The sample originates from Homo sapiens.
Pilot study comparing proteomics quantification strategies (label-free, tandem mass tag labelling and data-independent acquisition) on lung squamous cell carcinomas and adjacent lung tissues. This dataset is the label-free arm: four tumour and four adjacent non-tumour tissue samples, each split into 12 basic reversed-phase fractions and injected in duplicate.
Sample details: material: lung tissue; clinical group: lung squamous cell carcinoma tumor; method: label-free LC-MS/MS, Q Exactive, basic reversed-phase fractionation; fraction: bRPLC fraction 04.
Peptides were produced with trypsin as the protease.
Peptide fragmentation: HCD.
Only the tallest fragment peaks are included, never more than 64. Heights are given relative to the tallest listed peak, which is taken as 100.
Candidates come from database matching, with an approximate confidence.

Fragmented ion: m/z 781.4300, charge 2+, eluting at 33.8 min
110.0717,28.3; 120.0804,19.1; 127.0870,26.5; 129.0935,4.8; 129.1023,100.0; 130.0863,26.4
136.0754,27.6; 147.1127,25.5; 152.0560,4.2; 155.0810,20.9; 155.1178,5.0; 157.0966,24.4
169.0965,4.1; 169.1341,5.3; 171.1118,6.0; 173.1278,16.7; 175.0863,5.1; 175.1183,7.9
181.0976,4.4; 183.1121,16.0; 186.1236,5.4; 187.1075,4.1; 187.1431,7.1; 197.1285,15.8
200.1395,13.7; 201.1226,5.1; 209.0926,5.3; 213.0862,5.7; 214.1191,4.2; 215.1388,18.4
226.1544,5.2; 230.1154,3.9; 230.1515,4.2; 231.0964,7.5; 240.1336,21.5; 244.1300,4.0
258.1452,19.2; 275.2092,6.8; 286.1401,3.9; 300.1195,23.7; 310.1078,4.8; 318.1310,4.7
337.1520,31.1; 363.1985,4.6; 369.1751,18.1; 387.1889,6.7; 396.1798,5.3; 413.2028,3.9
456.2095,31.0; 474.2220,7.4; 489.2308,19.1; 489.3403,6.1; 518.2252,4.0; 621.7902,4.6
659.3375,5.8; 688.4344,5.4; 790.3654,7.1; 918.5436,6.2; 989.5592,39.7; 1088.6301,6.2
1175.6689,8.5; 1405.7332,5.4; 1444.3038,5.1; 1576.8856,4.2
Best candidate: (+43.01)-ITESVAETAQTIKK, fairly confident
Modifications: carbamylation on the N-terminus | Elemental formula: C66H116N18O25 | Theoretical neutral mass: 1560.8359 Da | Mass error: +6.1 ppm | Matched intensity: 58% | Bond coverage: 10 of 13 | Protein match: Synapse-associated protein 1 (SYAP1, Q96A49) | Location: 72-85 | Precursor neutral mass: 1560.845 Da
Explained peaks:
110.0717,28.3 [unknown]; 120.0804,19.1 [unknown]; 127.0870,26.5 [unknown]; 129.0935,4.8 [unknown]; 129.1023,100.0 [a1]; 130.0863,26.4 [y1-NH3]
136.0754,27.6 [unknown]; 147.1127,25.5 [y1]; 152.0560,4.2 [unknown]; 155.0810,20.9 [unknown]; 155.1178,5.0 [unknown]; 157.0966,24.4 [b1]
169.0965,4.1 [internal SV-H2O]; 169.1341,5.3 [unknown]; 171.1118,6.0 [internal VA]; 173.1278,16.7 [unknown]; 175.0863,5.1 [unknown]; 175.1183,7.9 [unknown]
181.0976,4.4 [unknown]; 183.1121,16.0 [unknown]; 186.1236,5.4 [unknown]; 187.1075,4.1 [internal SV]; 187.1431,7.1 [internal TI-CO]; 197.1285,15.8 [internal TI-H2O]
200.1395,13.7 [unknown]; 201.1226,5.1 [unknown]; 209.0926,5.3 [unknown]; 213.0862,5.7 [internal TE-H2O]; 214.1191,4.2 [unknown]; 215.1388,18.4 [internal TI]
226.1544,5.2 [unknown]; 230.1154,3.9 [internal QT]; 230.1515,4.2 [a2]; 231.0964,7.5 [internal TE]; 240.1336,21.5 [b2-H2O]; 244.1300,4.0 [unknown]
258.1452,19.2 [b2]; 275.2092,6.8 [y2]; 286.1401,3.9 [unknown]; 300.1195,23.7 [internal TES-H2O]; 310.1078,4.8 [unknown]; 318.1310,4.7 [internal TES]
337.1520,31.1 [unknown]; 363.1985,4.6 [unknown]; 369.1751,18.1 [b3-H2O]; 387.1889,6.7 [b3]; 396.1798,5.3 [unknown]; 413.2028,3.9 [unknown]
456.2095,31.0 [b4-H2O]; 474.2220,7.4 [b4]; 489.2308,19.1 [unknown]; 489.3403,6.1 [y4]; 518.2252,4.0 [unknown]; 621.7902,4.6 [unknown]
659.3375,5.8 [unknown]; 688.4344,5.4 [y6]; 790.3654,7.1 [unknown]; 918.5436,6.2 [y8]; 989.5592,39.7 [y9]; 1088.6301,6.2 [y10]
1175.6689,8.5 [y11]; 1405.7332,5.4 [y13]; 1444.3038,5.1 [unknown]; 1576.8856,4.2 [unknown]